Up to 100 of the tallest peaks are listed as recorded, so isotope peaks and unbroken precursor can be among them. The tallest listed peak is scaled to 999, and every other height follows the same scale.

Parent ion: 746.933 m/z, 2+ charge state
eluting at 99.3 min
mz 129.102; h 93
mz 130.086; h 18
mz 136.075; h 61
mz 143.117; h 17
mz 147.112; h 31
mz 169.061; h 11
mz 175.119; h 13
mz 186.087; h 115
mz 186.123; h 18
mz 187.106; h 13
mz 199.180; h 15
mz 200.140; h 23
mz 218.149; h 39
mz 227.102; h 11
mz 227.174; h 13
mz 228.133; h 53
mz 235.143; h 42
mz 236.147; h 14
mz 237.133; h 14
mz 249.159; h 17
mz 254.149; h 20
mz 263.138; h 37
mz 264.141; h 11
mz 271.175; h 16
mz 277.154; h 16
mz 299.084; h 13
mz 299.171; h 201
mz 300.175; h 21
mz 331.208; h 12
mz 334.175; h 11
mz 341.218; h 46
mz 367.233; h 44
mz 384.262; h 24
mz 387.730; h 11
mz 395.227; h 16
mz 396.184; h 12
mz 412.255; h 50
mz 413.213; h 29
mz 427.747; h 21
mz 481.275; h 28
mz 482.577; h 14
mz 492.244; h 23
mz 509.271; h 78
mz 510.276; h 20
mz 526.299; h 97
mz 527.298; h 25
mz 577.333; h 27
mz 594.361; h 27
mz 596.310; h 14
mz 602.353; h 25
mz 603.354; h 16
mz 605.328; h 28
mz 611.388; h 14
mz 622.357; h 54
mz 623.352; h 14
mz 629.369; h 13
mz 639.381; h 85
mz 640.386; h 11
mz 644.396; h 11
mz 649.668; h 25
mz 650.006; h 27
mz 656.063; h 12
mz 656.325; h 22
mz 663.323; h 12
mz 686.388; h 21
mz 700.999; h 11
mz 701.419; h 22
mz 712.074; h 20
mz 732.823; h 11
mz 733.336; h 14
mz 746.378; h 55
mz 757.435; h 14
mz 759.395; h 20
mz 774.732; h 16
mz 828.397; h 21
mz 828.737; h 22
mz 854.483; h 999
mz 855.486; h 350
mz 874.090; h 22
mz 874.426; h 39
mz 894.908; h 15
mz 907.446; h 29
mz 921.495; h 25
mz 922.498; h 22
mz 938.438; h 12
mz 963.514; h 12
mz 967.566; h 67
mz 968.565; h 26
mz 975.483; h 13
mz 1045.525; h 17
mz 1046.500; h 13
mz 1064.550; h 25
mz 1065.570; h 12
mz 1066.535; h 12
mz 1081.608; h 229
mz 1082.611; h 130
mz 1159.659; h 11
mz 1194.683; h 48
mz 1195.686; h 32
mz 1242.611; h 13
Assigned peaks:
mz,ion
175.119,y(1) +R
331.208,y(3) +GV
629.369,y(6) +AQV
686.388,y(7) +G
757.435,y(8) +A
854.483,y(9) +P
427.747,y(9)++
967.566,y(10) +I
1081.608,y(11) +N
1194.683,y(12) +I
186.087,b(2) +AN
299.171,b(3) +L
412.255,b(4) +I
526.299,b(5) +N
639.381,b(6) +I
169.061,b(2)-NH3
395.227,b(4)-NH3
509.271,b(5)-NH3
622.357,b(6)-NH3
271.175,a(3)
384.262,a(4)
611.388,a(6)
199.180,internal LI-CO
200.140,internal NL-CO
227.174,internal LI
228.133,internal NL
341.218,internal NLI
300.175,b(3) isotope
510.276,b(5)-NH3 isotope
527.298,b(5) isotope
640.386,b(6) isotope
855.486,y(9) isotope
968.565,y(10) isotope
1082.611,y(11) isotope
1195.686,y(12) isotope
Best candidate: ANLINIPAGAQVGVR 99%
PTMs: none | Chemical formula: C65H113N21O19 | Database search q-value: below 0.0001 | Species: [Clostridium] asparagiforme | Measured neutral mass: 1491.851 Da

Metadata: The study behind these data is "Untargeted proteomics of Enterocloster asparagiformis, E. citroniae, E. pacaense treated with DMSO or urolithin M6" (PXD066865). Study of urolithin metabolism by gut Enterocloster species. Cultures of E. asparagiformis, E. citroniae and E. pacaense were treated with urolithin M6 or DMSO vehicle, and untargeted proteomics was used to find proteins induced by the urolithin, leading to a 10-hydroxy urolithin dehydroxylase operon (uxd). The sample: material: cell lysate; treatment: vehicle (DMSO); time: 4 h. The digesting enzyme was trypsin. The instrument was Orbitrap Fusion.